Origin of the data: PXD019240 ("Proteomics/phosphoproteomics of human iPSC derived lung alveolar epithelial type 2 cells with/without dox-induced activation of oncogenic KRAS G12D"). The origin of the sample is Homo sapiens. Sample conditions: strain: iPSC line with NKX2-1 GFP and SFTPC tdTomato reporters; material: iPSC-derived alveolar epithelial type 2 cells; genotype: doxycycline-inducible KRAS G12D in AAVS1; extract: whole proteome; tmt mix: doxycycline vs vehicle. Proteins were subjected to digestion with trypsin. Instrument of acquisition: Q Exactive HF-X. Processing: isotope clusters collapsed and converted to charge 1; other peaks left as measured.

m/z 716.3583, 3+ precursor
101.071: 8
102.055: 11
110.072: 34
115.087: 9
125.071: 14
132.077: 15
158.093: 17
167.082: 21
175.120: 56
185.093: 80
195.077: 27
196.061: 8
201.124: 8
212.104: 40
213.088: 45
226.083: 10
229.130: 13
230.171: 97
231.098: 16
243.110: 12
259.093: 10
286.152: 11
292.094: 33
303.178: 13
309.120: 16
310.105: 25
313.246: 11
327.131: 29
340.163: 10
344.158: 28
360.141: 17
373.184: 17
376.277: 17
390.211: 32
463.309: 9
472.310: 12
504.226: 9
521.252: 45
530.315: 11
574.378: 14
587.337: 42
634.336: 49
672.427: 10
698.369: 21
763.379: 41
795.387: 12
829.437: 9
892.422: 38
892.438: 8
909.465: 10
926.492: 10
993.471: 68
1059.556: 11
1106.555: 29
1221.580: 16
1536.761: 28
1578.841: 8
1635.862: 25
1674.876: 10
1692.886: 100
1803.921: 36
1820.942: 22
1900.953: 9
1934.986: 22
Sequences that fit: {"DPNQGGK[+229.1629]DITEEIMSGAR": "99%"}
Chemical formula: C85[13C]4H148N25[15N]O33S; Monoisotopic mass: 2146.0527 Da; Bond coverage: 15 of 17; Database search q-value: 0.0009; Protein match: Eukaryotic translation initiation factor 4 gamma 1 (EIF4G1, Q04637); Organism: Homo sapiens
Fragment ions: 101.071 (Q immonium); 102.055 (E immonium); 158.093 (y1-NH3); 175.120 (y1); 185.093 (a2); 195.077 (b2-H2O); 212.104 (int PN); 213.088 (b2); 229.130 (y2-NH3); 230.171 (cleaved tag); 231.098 (int TE); 243.110 (int NQ); 259.093 (int EE); 286.152 (y3-NH3); 303.178 (y3); 309.120 (b3-H2O); 310.105 (b3-NH3); 327.131 (b3); 340.163 (int PNQ); 360.141 (int TEE); 373.184 (y4-NH3); 390.211 (y4); 472.310 (int GGK[+229.1629]); 504.226 (y5-NH3); 521.252 (y5); 530.315 (int GK[+229.1629]D); 587.337 (int GGK[+229.1629]D); 634.336 (y6); 763.379 (y7); 892.422 (y8); 909.465 (b7-NH3); 926.492 (b7); 993.471 (y9); 1106.555 (y10); 1221.580 (y11); 1578.841 (y12); 1635.862 (y13); 1674.876 (y14-H2O); 1692.886 (y14); 1803.921 (y15-NH3); 1820.942 (y15); 1934.986 (y16)